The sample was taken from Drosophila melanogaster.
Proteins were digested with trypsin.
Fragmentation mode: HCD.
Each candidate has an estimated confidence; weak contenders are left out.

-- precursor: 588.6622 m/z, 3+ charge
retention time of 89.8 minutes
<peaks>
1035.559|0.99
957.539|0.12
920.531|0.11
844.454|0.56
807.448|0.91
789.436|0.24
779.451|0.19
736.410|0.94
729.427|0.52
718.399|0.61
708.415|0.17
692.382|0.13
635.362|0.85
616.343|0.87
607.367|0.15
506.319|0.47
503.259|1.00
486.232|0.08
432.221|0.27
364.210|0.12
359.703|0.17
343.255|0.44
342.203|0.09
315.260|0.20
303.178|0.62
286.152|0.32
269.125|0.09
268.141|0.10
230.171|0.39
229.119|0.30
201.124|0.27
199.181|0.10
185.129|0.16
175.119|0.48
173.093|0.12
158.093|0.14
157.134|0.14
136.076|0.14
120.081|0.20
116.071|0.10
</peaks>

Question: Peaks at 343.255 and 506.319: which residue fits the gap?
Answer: For a gap of 163.064, the match is tyrosine (Y), with residue mass 163.063.

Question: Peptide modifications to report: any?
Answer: Yes. Modification list: a TMT 6/10/11-plex tag on the N-terminus.

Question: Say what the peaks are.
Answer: 175.119 [y1], 303.178 [y2], 432.221 [y3], 503.259 [y4], 616.343 [y5], 729.427 [y6], 844.454 [y7], 957.539 [y8], 343.255 [b1], 506.319 [b2], 635.362 [b3], 736.410 [b4], 807.448 [b5], 920.531 [b6], 1035.559 [b7], 158.093 [y1-NH3], 286.152 [y2-NH3], 486.232 [y4-NH3], 718.399 [b4-H2O], 789.436 [b5-H2O], 315.260 [a1], 607.367 [a3], 708.415 [a4], 779.451 [a5], 157.134 [internal AL-CO], 173.093 [internal TA], 185.129 [internal AL], 201.124 [internal LD-CO], 229.119 [internal LD], 342.203 [internal LDL], 136.076 [immonium Y], 230.171 [whole tag]

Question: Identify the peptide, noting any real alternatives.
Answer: [TMT6plex]-IYETALDLLAEQR
Estimated confidence: secure, 99%
Competing matches: none

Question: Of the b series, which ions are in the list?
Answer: b1, b2, b3, b4, b5, b6 and b7.

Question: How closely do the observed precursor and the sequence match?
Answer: The calculated m/z equals 588.6629; accordingly, the error equals -1.2 ppm.